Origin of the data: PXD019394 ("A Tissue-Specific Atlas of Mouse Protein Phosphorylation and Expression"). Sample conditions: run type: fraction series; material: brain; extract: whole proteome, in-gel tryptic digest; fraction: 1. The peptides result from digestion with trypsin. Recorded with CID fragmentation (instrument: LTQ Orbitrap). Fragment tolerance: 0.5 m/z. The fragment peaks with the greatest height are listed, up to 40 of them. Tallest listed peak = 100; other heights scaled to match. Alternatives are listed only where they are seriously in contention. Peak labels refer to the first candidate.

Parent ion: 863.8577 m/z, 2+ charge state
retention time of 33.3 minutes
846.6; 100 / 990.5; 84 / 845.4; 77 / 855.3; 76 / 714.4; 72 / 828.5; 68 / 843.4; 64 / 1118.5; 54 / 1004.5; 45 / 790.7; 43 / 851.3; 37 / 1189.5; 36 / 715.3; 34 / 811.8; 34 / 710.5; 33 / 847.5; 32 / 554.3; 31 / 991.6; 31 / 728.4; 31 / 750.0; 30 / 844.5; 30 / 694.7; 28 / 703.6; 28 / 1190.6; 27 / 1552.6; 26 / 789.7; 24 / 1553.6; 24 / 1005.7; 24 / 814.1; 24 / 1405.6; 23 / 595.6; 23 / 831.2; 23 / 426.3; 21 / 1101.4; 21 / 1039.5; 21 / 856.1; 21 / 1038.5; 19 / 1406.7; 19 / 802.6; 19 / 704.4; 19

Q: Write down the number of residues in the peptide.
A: 13 amino acid residues.

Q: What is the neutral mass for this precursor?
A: The m/z less the proton mass (1.00728), all multiplied by 2, is 1725.701 Da.

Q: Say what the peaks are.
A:
426.3 y3
554.3 y4
595.6 y9(2+)
703.6 y11(2+)
714.4 y5
715.3 y5+i
790.7 y12(2+)
843.4 y6
844.5 y6+i
855.3 precursor-18(2+)
990.5 y7
991.6 y7+i
1101.4 y8-17
1118.5 y8
1189.5 y9
1190.6 y9+i
1405.6 y11
1406.7 y11+i
1552.6 b12
1553.6 b12+i

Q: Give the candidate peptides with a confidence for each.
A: FC(pam)SEAQFEC(cam)QNHR (90%)

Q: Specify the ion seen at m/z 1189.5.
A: The ion y9 accounts for m/z 1189.5: the last 9 residues (AQFECQNHR), charge 1+.

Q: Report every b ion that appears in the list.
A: b12.

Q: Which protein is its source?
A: Prolow-density lipoprotein receptor-related protein 1 (Lrp1, Q91ZX7), residues 2734 to 2746.